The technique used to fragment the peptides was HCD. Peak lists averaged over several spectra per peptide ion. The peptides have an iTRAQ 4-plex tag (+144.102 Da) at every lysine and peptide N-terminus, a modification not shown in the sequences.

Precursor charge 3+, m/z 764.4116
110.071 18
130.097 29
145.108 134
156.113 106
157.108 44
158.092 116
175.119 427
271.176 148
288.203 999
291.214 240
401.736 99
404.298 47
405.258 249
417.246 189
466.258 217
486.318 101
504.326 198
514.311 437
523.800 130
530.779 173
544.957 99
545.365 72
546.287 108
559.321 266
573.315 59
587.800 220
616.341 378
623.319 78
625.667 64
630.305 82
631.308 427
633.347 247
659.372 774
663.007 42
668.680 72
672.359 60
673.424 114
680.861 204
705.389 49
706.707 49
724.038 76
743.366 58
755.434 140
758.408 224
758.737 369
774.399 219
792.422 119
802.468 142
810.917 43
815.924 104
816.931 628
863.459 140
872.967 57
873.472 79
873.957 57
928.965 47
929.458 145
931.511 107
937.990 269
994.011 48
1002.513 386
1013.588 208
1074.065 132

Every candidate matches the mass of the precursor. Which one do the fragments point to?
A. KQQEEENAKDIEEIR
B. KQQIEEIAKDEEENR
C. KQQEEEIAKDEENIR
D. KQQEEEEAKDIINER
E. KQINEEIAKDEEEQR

Choice A, KQQEEENAKDIEEIR. How many b and y ions does each candidate match? 23 for A, 6 for B, 14 for C, 12 for D and 5 for E.

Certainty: high
Assigned peaks:
tag ion	145.108
y1-18	157.108
y1-17	158.092
y1	175.119
y2-17	271.176
y2	288.203
b4^2	401.736
y3	417.246
b5^2	466.258
y7^2	523.800
b6^2	530.779
b2	545.365
y4	546.287
y8^2	559.321
int(NAKD)	573.315
b7^2	587.800
y9^2	616.341
b8^2	623.319
y5	659.372
b3	673.424
y10^2	680.861
precursor-18^3	758.408
precursor-17^3	758.737
y6	774.399
b4	802.468
b10^2	816.931
b11^2	873.472
b5	931.511
b12^2	937.990
b13-17^2	994.011
b13^2	1002.513